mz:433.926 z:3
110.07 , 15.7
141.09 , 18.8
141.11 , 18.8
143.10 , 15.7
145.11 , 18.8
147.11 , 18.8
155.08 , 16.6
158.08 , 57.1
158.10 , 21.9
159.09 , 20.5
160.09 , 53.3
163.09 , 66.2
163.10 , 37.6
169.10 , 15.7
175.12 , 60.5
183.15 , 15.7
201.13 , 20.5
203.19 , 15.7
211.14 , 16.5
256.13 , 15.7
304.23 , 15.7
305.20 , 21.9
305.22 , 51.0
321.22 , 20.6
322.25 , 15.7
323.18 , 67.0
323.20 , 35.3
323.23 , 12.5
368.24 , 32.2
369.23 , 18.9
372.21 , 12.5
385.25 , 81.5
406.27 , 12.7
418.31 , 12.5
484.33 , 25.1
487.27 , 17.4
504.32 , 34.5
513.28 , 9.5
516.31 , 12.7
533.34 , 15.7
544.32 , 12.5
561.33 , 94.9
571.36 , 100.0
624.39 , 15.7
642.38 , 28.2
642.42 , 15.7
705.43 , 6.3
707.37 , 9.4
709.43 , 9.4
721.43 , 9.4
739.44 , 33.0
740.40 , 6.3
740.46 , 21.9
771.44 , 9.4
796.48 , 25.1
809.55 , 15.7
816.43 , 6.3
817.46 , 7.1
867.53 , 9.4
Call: (+304.21)-QAGPASVPLR
Estimated confidence: firm
Explained intensity: 36% | Protein: Protein disulfide-isomerase (PDIA3, A0ABI8ACP4) | Order taken from the database: Q1-A2, P4-A5, P8-L9
Peaks accounted for:
175.12 y1+
256.13 internal PAS
368.24 y3-NH3+
385.25 y3+
484.33 y4+
504.32 b2+
533.34 a3+
561.33 b3+
571.36 y5+
624.39 y6-H2O+
721.43 y7-H2O+
739.44 y7+
796.48 y8+

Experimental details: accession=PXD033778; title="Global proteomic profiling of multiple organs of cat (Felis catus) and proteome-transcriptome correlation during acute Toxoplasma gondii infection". Species of origin: Felis catus. Conditions of this sample: time: 7 days post-infection. The proteins underwent trypsin digestion. The spectra were recorded on TripleTOF 5600.